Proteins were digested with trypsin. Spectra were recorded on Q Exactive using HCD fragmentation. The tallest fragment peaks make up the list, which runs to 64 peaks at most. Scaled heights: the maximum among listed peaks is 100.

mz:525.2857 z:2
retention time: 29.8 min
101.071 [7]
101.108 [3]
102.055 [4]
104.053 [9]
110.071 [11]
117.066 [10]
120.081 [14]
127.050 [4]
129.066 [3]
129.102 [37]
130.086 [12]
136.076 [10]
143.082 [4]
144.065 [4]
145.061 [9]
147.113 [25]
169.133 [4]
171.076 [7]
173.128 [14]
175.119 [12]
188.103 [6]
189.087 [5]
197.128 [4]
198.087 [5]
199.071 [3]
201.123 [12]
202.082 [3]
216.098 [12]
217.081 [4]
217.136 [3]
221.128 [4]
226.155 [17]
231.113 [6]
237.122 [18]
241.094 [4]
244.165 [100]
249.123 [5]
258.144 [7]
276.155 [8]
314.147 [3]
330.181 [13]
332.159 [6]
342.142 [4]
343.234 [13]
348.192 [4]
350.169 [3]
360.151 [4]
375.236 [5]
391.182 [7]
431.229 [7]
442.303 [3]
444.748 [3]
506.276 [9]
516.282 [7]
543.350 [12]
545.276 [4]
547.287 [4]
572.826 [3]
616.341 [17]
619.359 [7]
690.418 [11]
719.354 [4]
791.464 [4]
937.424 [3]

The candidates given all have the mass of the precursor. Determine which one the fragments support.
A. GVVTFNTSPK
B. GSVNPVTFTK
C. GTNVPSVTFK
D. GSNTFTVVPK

D (GSNTFTVVPK). b and y ion matches: 2 for A, 2 for B, 1 for C and 9 for D.

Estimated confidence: 99%
Interpreted peaks: {"y2": 244.165, "y1-H2O": 129.102, "y1": 147.113, "y2-H2O": 226.155, "int. TV-CO": 173.128, "imm(F)": 120.081, "y3": 343.234, "int. FTV-H2O": 330.181, "y1-NH3": 130.086, "int. NT": 216.098, "int. TV": 201.123, "y5": 543.350, "y6": 690.418, "a2": 117.066, "b2": 145.061, "precursor-H2O^2": 516.282, "a4": 332.159, "int. TF-H2O": 231.113, "int. NT-CO": 188.103, "int. NT-H2O": 198.087, "int. TF": 249.123, "int. VP-CO": 169.133, "int. VP": 197.128, "b2-H2O": 127.050, "b3-H2O": 241.094, "y7": 791.464, "int. FTV": 348.192, "int. TF-CO": 221.128, "b4-H2O": 342.142, "b4": 360.151, "imm(K)": 101.108, "y4": 442.303, "y8-NH3^2": 444.748, "int. SN": 202.082, "int. TFT": 350.169}